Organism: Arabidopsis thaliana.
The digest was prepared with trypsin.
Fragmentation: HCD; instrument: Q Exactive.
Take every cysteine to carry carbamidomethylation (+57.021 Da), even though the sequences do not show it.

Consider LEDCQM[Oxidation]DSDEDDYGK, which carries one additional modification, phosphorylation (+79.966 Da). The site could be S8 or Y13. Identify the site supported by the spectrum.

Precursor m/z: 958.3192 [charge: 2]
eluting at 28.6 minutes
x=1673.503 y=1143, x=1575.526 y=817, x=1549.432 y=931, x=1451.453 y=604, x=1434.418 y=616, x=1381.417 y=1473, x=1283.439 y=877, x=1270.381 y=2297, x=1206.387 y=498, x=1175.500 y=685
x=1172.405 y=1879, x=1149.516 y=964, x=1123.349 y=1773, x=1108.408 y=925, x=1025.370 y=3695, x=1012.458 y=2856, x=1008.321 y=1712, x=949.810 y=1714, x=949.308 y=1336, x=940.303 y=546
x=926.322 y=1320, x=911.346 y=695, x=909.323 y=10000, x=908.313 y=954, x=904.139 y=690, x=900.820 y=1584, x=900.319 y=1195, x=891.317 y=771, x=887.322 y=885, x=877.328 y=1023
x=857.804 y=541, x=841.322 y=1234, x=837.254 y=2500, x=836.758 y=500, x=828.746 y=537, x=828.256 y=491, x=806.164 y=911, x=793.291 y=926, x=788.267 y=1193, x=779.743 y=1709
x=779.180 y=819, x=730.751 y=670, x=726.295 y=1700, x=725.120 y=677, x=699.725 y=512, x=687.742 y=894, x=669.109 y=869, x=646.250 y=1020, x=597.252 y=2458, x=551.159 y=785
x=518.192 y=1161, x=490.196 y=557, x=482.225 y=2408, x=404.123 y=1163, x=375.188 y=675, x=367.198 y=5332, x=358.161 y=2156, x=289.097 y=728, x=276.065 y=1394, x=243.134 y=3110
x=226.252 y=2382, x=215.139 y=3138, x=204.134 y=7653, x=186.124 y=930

The modification resides on S8; written in full, LEDCQM[Oxidation]DS[Phospho]DEDDYGK. Judged by y(3) at 367.198, y(4) at 482.225 and y(5) at 597.252, the fit is to S8 and not to Y13.

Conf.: almost certain
Peak annotations:
* 909.323 = p-H3PO4 2+
* 204.134 = y(2)
* 367.198 = y(3)
* 1025.370 = y(9)-H3PO4
* 215.139 = a(2)
* 243.134 = b(2)
* 837.254 = y(13) 2+
* 597.252 = y(5)
* 482.225 = y(4)
* 1270.381 = y(10)
* 358.161 = b(3)
* 1172.405 = y(10)-H3PO4
* 1123.349 = y(9)
* 949.810 = p-NH3 2+
* 1008.321 = y(8)
* 779.743 = y(12) 2+
* 726.295 = y(6)
* 1381.417 = y(11)-NH3
* 276.065 = internal-DC
* 949.308 = p-H2O 2+
* 926.322 = p-CH4SO 2+
* 841.322 = y(7)
* 788.267 = y(13)-H3PO4 2+
* 404.123 = internal-DCQ
* 518.192 = b(4)
* 1673.503 = y(13)
* 646.250 = b(5)
* 908.313 = b(7)
* 1549.432 = b(12)
* 186.124 = y(2)-H2O
* 793.291 = b(6)
* 1575.526 = y(13)-H3PO4
* 551.159 = internal-DCQM[Oxidation]
* 289.097 = internal-CQ
* 730.751 = y(12)-H3PO4 2+
* 1434.418 = b(11)
* 1451.453 = b(12)-H3PO4
* 490.196 = a(4)
* 828.746 = y(13)-NH3 2+
* 699.725 = y(11) 2+
* 1206.387 = y(10)-CH4SO